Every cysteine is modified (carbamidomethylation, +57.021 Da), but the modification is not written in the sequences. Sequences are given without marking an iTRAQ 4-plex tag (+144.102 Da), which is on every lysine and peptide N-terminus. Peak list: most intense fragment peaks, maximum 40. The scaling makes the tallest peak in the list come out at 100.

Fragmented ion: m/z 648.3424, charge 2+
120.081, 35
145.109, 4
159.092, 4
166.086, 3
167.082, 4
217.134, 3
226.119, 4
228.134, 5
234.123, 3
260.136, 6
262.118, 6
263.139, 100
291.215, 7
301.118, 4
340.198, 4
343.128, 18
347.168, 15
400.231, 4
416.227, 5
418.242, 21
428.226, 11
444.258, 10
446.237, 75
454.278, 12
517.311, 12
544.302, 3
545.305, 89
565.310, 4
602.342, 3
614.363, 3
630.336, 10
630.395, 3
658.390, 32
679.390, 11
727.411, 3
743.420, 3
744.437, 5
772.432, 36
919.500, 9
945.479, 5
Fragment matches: 263.139 y2, 545.305 b4, 446.237 b3, 772.432 b6, 120.081 imm(F), 658.390 b5, 418.242 a3, 347.168 b2, 517.311 a4, 428.226 b3-H2O, 919.500 b7, 260.136 b1, 262.118 int NF, 228.134 int LN, 744.437 a6, 145.109 tag ion, 166.086 y1, 234.123 int NF-CO, 630.395 a5
Possible sequences:
1. DSVVLNFNPF	0.99
Mods: only the fixed ones
Chemical formula: C58[13C]3H90N13[15N]O17
Bonds covered: 9 of 9
Protein: Carnitine O-palmitoyltransferase 2, mitochondrial (Cpt2, P52825)
Protein positions: 125-134
Protein's organism: Mus musculus
Termini: one end was not made by the enzyme
Order taken from the database: none

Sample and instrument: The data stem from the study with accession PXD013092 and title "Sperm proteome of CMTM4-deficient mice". Taxonomy: Mus musculus. Experimental condition: material: sperm; itraq mix: Cmtm4 knockout and wild type. Proteolysis: trypsin. Acquisition was done on Q Exactive.